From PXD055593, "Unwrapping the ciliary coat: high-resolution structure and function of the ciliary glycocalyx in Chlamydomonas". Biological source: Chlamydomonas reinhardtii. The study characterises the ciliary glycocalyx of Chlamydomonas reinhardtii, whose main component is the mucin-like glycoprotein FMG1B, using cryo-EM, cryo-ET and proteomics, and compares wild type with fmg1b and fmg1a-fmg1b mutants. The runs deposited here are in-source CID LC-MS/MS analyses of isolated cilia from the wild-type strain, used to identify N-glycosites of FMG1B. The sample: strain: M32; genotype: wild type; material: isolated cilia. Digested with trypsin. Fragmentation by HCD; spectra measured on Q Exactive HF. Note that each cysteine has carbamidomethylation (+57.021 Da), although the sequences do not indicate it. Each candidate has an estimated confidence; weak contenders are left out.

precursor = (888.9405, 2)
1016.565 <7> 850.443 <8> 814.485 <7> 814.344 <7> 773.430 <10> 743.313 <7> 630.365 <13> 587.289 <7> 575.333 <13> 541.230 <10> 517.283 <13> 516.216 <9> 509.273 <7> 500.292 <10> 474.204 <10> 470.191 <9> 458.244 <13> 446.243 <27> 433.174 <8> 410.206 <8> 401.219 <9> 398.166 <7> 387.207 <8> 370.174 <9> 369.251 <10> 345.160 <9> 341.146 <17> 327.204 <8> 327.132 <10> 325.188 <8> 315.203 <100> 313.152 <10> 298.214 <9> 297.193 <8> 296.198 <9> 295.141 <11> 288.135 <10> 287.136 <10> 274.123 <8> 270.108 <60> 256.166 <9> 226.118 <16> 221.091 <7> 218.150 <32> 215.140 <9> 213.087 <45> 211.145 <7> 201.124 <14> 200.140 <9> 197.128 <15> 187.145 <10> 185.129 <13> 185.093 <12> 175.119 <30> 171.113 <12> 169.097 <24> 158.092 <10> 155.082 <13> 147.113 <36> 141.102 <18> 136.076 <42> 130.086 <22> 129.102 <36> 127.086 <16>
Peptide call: YGPDGAEAMAAILAMPAK
P(correct): 99%
Lower-ranked matches: n/a
Chemical formula: C78H125N19O24S2
Explained intensity: 55%
Backbone bonds with an ion: 10 of 17
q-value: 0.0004
Protein match: Uncharacterized protein (CHLRE_16g650450v5, A0A2K3CSS5)
Species: Chlamydomonas reinhardtii
Observed mass: 1775.866 Da
Explained peaks:
y3 315.203
GPD internal 270.108
imm. Y 136.076
y1 147.113
y1-H2O 129.102
y2 218.150
y4 446.243
y1-NH3 130.086
PDGA internal 341.146
y2-NH3 201.124
y6 630.365
y5 517.283
AAIL internal 369.251
PDGAEA internal 541.230
GPDG internal 327.132
PDGAE internal 470.191
AIL internal 298.214
AAI internal 256.166
y2-H2O 200.140
AMAA internal 345.160
b4 433.174
y3-H2O 297.193
AMA internal 274.123
MAAI internal 387.207
y10 1016.565
b2 221.091
y8 814.485